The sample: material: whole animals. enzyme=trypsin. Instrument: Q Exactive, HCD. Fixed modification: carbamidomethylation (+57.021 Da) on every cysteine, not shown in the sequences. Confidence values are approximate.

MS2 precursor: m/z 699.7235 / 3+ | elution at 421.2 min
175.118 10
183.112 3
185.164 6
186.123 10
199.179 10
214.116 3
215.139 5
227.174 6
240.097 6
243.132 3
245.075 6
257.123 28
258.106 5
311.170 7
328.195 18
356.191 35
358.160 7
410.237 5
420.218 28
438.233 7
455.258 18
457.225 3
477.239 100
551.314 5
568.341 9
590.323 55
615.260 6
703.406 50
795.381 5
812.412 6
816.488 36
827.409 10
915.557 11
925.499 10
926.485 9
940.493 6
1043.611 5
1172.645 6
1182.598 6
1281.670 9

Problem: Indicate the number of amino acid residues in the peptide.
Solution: Length: 20 residues.

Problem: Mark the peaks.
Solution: {"175.118": "y(1)", "186.123": "int NV-28", "199.179": "int IL-28", "214.116": "int NV", "215.139": "int EI-28", "227.174": "int IL", "240.097": "b(3)-17", "243.132": "int EI", "245.075": "int DE", "257.123": "b(3)", "258.106": "int EQ", "328.195": "a(4)", "356.191": "b(4)", "358.160": "int LDE", "420.218": "y(4)", "438.233": "b(5)-17", "455.258": "b(5)", "457.225": "int VLDE", "477.239": "y(5)", "551.314": "b(6)-17", "568.341": "b(6)", "590.323": "y(6)", "703.406": "y(7)", "795.381": "b(8)-17", "812.412": "b(8)", "816.488": "y(8)", "915.557": "y(9)", "925.499": "b(9)", "1043.611": "y(10)", "1182.598": "b(11)", "1281.670": "b(12)"}

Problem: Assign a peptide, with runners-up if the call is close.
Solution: AANVVLDEIEQVILIGGSTR
Chance of being right: 99%

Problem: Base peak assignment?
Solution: You are looking at y(5) at m/z 477.239, which corresponds to the last 5 residues (GGSTR), charge 1+.

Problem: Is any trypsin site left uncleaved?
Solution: The peptide contains none.